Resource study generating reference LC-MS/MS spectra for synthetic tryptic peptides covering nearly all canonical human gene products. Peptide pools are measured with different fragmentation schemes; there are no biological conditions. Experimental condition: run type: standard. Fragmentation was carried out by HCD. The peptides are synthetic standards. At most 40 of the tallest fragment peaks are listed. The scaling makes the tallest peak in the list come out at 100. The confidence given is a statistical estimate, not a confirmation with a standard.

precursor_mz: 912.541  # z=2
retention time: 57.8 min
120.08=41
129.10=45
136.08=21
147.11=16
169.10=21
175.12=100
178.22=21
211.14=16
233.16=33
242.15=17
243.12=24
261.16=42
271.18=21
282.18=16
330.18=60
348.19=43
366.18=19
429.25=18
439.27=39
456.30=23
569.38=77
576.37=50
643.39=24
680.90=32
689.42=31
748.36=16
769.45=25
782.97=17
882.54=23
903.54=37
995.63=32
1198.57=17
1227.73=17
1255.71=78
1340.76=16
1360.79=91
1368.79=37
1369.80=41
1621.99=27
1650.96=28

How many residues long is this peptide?
The peptide has 16 residues.

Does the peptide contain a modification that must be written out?
No modification to report.

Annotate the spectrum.
175.12 (y1); 456.30 (y4); 569.38 (y5); 769.45 (y7); 882.54 (y8); 995.63 (y9); 576.37 (y10 2+); 689.42 (y12 2+); 261.16 (b2); 348.19 (b3); 1255.71 (b11); 1368.79 (b12); 271.18 (y2-NH3); 439.27 (y4-NH3); 1360.79 (y12-NH3); 680.90 (y12-NH3 2+); 330.18 (b3-H2O); 429.25 (b4-H2O); 233.16 (a2); 903.54 (prec-H2O 2+); 169.10 (int. PA); 211.14 (int. LP); 282.18 (int. LPA); 120.08 (F immonium); 1369.80 (b12 13C)

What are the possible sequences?
LFSVPERLLAELPALR (99%)

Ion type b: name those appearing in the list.
b2, b3, b11 and b12.

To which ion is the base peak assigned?
It is y1 at m/z 175.12: the last residue (R), charge 1+.